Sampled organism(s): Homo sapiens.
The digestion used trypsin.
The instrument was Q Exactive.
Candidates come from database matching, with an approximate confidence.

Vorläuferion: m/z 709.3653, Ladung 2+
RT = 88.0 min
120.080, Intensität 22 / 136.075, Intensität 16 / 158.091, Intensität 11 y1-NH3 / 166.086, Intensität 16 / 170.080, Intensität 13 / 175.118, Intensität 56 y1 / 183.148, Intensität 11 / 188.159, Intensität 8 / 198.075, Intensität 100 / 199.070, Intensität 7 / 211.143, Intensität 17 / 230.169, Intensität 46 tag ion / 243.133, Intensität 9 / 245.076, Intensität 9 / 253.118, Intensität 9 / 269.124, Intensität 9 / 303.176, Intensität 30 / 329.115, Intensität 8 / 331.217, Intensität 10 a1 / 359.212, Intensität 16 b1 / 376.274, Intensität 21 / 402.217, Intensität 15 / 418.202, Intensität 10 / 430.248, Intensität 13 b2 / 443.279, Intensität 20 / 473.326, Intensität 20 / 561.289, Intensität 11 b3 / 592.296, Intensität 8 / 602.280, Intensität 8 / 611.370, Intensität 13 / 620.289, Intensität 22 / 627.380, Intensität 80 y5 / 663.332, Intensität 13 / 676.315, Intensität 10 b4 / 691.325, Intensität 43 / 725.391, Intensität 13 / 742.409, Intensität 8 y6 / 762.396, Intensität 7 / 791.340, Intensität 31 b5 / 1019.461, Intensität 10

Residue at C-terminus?
Arginine (R).

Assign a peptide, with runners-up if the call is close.
[TMT6plex]-EAMN[Deamidated]DPLLER, secure, 99%

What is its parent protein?
ATP-dependent RNA helicase DHX15 (DHX15, O43143), residues 244 to 253.

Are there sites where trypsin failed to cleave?
None.